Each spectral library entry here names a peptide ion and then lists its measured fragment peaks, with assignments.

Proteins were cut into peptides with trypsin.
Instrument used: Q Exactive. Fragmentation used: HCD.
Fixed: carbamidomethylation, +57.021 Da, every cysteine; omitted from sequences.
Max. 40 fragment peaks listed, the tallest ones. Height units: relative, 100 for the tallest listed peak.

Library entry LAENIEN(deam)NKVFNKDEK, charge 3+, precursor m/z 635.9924
mz=1365.669 int=18 y11
mz=1236.621 int=21 y10
mz=1121.594 int=21 y9
mz=896.939 int=25 y15 2+
mz=879.455 int=23 y7
mz=861.420 int=33 y14 2+
mz=852.920 int=26
mz=797.403 int=16
mz=780.389 int=36 y6
mz=739.877 int=15 y12 2+
mz=683.336 int=32 y11 2+
mz=674.830 int=17
mz=619.315 int=20 y10 2+ M+1
mz=618.817 int=16 y10 2+
mz=603.829 int=15
mz=561.800 int=17 y9 2+ M+1
mz=561.301 int=17 y9 2+
mz=519.277 int=18 y4
mz=428.214 int=21 b4
mz=391.182 int=22 y3
mz=357.177 int=12 internal-ENI
mz=315.130 int=29 internal-AEN
mz=314.171 int=13 b3
mz=311.171 int=13
mz=276.155 int=48 y2
mz=258.145 int=46 y2-H2O
mz=258.091 int=26
mz=244.093 int=34 internal-EN
mz=228.134 int=32 internal-NI
mz=226.119 int=13
mz=226.082 int=17 internal-EN-H2O
mz=201.087 int=21 internal-AE
mz=200.139 int=32 internal-NI-CO
mz=185.128 int=94 b2
mz=175.119 int=15
mz=173.092 int=13 internal-AE-CO
mz=157.134 int=100 a2
mz=147.113 int=32 y1
mz=143.118 int=13
mz=136.076 int=25
Estimated probability: 0.95

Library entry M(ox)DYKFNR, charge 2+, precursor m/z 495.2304
mz=842.415 int=13 y6
mz=727.387 int=34 y5
mz=564.325 int=51 y4
mz=486.771 int=9
mz=463.230 int=44 p-CH4SO 2+
mz=454.225 int=7
mz=449.718 int=6
mz=436.230 int=82 y3
mz=432.722 int=12
mz=426.132 int=10 b3
mz=421.712 int=7 y6 2+
mz=364.198 int=37 y5 2+
mz=334.139 int=7
mz=292.165 int=8 internal-YK
mz=289.162 int=17 y2
mz=282.666 int=10 y4 2+
mz=273.123 int=12
mz=263.069 int=31 b2
mz=217.064 int=17
mz=199.071 int=15 b2-CH4SO
mz=175.119 int=32 y1
mz=157.133 int=11
mz=147.113 int=13
mz=143.118 int=15
mz=136.076 int=70 imm. Y
mz=130.086 int=9
mz=129.102 int=100
mz=127.087 int=7
mz=120.081 int=18 imm. F
mz=112.087 int=8 imm. R-NH3
mz=110.071 int=13
mz=102.055 int=8
mz=92.139 int=8
mz=86.097 int=51
mz=86.061 int=15
mz=84.081 int=45 imm. K-NH3
mz=84.045 int=7
mz=74.061 int=15
mz=72.081 int=43
mz=70.066 int=16
Estimated probability: 0.99